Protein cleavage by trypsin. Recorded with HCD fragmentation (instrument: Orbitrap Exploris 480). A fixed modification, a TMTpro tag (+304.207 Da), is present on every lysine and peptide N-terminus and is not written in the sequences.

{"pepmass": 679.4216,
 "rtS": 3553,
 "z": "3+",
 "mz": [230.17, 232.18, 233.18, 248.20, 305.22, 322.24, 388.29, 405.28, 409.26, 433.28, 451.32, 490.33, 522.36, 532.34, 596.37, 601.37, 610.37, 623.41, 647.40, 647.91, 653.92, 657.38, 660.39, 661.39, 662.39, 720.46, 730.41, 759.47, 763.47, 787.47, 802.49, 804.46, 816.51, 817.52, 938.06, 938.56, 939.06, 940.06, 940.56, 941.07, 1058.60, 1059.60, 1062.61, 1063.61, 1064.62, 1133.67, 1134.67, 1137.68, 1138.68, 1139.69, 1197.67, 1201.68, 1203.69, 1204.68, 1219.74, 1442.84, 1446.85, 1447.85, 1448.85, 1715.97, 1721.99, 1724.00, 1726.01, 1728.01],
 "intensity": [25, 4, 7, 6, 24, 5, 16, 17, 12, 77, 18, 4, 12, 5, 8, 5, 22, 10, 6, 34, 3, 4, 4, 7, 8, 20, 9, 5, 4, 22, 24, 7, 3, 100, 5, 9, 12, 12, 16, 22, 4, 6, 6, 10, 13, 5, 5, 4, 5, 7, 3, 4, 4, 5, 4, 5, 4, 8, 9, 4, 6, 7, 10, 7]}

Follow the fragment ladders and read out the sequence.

In neutral form, the 3+ precursor at m/z 679.4216 has a mass of 2035.243 Da.

y ladder, read from the C-terminal end, beginning with water plus a proton (19.018):
y1 451.32: +432.30 = K(+304.21)
y2 522.36: +71.04 = A
y3 623.41: +101.05 = T
y4 720.46: +97.05 = P
y5 817.52: +97.06 = P
Remaining mass between the last y ion and MH+: 1218.73 = unidentified residues

b series, reading in from the N-terminus, initial value a proton (1.007):
b1 433.28: +432.27 = Q with the terminal +304.21
b3 601.37: +168.09 = tentatively A + P, order unknown
b4 730.41: +129.04 = E
b6 1219.74: +489.33 = tentatively G + K(+304.21), order unknown

Result: Q<gap 168.09>E<gap 489.33>PPTAK, incomplete where a mass is shown.

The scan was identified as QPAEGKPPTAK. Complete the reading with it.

PA accounts for the 168.09 gap (calc. 168.090).
GK[+304.2071] accounts for the 489.33 gap (calc. 489.324).
The peptide's calculated mass is 2035.225 Da.

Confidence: 0.99
Peak annotations:
cleaved tag 305.22
a1 405.28
y5^2 409.26
b1 433.28
y1 451.32
GK internal 490.33
y2 522.36
b3 601.37
b6^2 610.37
y3 623.41
y7^2 653.92
y4 720.46
b4 730.41
PAEGK internal 787.47
y10^2 802.49
y5 817.52
b6 1219.74